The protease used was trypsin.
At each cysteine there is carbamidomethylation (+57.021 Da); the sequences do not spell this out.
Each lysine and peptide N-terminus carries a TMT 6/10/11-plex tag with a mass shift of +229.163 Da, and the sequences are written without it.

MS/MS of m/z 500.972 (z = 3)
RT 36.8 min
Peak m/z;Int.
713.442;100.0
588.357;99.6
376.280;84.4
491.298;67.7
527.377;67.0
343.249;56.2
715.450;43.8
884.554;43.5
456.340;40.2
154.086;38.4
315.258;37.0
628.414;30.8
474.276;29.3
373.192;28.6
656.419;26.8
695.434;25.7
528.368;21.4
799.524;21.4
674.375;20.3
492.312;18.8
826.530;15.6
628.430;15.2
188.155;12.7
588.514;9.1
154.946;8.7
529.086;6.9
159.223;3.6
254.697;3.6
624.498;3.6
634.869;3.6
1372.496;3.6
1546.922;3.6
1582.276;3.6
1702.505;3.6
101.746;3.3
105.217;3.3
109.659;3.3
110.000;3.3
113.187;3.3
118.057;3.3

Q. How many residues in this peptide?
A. 10 residues in total.

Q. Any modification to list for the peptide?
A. No, nothing to report.

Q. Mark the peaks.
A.
- y1, 376.280
- y3, 588.357
- b2, 456.340
- b3, 527.377
- b4, 656.419
- b5, 713.442
- b6, 826.530
- y2-NH3, 474.276
- b5-H2O, 695.434
- a1, 315.258

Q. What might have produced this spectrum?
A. LIAEGISPDK
Chance of being right: 99%

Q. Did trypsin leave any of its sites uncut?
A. None present.

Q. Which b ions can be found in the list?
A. b2, b3, b4, b5 and b6.